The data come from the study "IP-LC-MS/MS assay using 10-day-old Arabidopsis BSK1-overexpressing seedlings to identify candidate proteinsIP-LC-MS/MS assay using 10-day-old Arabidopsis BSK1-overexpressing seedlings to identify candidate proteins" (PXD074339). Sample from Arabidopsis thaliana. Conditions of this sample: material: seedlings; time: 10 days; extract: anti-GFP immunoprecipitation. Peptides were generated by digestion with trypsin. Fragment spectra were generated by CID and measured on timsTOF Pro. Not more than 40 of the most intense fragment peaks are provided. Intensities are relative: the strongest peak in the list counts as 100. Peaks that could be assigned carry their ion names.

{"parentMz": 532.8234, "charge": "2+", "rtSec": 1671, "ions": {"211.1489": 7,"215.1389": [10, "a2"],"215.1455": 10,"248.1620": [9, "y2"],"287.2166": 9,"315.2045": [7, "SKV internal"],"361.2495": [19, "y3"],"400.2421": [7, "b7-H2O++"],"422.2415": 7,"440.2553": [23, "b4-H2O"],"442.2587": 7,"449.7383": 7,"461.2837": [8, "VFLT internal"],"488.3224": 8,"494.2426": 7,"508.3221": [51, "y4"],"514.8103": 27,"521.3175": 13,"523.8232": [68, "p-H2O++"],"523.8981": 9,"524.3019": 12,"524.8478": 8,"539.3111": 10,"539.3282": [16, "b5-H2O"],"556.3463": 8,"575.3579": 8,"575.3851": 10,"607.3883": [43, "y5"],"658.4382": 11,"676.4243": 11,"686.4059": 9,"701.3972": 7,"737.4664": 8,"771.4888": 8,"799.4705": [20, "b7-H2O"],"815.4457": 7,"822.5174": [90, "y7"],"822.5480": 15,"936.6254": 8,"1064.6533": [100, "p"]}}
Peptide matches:
1) EISKVFLTK, 0.99
Precursor error: +4.2 ppm
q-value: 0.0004
Observed mass: 1063.632 Da
Order taken from the database: E1-I2, S3-K4, T8-K9